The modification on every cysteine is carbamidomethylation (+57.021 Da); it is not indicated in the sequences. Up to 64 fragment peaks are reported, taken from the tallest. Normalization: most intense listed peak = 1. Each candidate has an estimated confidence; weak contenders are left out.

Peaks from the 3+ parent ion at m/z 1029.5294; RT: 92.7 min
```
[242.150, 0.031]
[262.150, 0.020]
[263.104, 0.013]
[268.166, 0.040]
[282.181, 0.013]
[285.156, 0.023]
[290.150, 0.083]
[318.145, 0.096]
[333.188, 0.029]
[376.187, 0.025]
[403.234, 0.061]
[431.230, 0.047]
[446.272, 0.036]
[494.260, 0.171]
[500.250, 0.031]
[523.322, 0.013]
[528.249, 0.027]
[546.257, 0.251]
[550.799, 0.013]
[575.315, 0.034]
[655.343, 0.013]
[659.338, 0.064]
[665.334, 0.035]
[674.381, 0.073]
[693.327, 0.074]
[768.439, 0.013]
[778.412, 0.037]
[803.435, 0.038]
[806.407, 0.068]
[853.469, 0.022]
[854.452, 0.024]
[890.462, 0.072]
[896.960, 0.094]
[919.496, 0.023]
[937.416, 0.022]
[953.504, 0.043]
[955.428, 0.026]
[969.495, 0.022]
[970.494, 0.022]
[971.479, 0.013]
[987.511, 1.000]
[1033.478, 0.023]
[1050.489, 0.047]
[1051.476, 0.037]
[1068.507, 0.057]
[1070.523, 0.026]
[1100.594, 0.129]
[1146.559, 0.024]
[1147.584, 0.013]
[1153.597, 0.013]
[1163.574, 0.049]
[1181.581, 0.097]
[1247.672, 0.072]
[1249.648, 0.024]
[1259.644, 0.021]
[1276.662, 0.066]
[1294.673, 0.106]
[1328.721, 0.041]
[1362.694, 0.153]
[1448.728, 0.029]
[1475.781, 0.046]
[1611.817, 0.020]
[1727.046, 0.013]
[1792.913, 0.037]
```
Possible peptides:
- GSGLTYNDFIILPGYIDFLPSEVELASR - firm
Formula: C143H216N32O44; Calculated monoisotopic mass: 3085.5648 Da; Share of listed intensity explained: 81%; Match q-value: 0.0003; Protein match: Inosine-5'-monophosphate dehydrogenase (PSYICH_LOCUS4402, A0A9P0CPT9); Taxon: Psylliodes chrysocephalus; Neutral mass: 3085.566 Da
Marked peaks:
262.150	y2
333.188	y3
446.272	y4
575.315	y5
674.381	y6
803.435	y7
890.462	y8
987.511	y9
494.260	y9++
1100.594	y10
550.799	y10++
1247.672	y11
1362.694	y12
1475.781	y13
1792.913	y16
896.960	y16++
953.504	y17++
693.327	b7
955.428	b9
1068.507	b10
1181.581	b11
1294.673	b12
1448.728	b14
1611.817	b15
969.495	y9-H2O
970.494	y9-NH3
937.416	b9-H2O
1050.489	b10-H2O
1051.476	b10-NH3
1163.574	b11-H2O
1276.662	b12-H2O
1153.597	a11
263.104	DF internal
268.166	LPG internal
318.145	PGY internal
376.187	DFI internal
431.230	LPGY internal
546.257	PGYID internal

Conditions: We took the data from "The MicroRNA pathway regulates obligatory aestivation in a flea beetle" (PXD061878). Sampled organism(s): Psylliodes chrysocephalus. Sample conditions: material: whole body, adult females (pool of 4). Proteolysis: trypsin. Fragment spectra were generated by HCD and measured on Q Exactive.